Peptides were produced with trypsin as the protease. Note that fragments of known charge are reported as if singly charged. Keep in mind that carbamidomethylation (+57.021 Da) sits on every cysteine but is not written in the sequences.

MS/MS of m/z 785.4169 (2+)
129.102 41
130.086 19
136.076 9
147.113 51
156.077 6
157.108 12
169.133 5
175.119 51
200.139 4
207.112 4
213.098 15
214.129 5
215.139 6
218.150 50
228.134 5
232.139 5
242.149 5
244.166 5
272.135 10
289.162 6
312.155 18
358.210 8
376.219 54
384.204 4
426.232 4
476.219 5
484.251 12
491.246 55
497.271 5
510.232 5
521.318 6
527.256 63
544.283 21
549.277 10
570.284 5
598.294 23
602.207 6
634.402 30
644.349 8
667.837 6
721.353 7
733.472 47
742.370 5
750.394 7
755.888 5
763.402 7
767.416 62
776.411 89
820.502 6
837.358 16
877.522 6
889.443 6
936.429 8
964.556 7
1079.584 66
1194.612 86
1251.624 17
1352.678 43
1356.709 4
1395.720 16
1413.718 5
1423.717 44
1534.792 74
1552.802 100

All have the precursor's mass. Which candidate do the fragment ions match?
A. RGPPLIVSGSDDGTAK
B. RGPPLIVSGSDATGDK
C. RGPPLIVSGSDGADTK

RGPPLIVSGSDDGTAK (A).

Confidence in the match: confident, 99%
Interpreted peaks: 147.11 y1 | 218.15 y2 | 376.22 y4 | 491.25 y5 | 837.36 y9 | 936.43 y10 | 1356.71 y14 | 1413.72 y15 | 214.13 b2 | 521.32 b5 | 634.40 b6 | 733.47 b7 | 820.50 b8 | 877.52 b9 | 964.56 b10 | 1079.58 b11 | 1194.61 b12 | 1251.62 b13 | 1352.68 b14 | 1423.72 b15 | 129.10 y1-H2O | 130.09 y1-NH3 | 200.14 y2-H2O | 358.21 y4-H2O | 1395.72 y15-H2O | 667.84 b14-H2O++ | 776.41 precursor-H2O++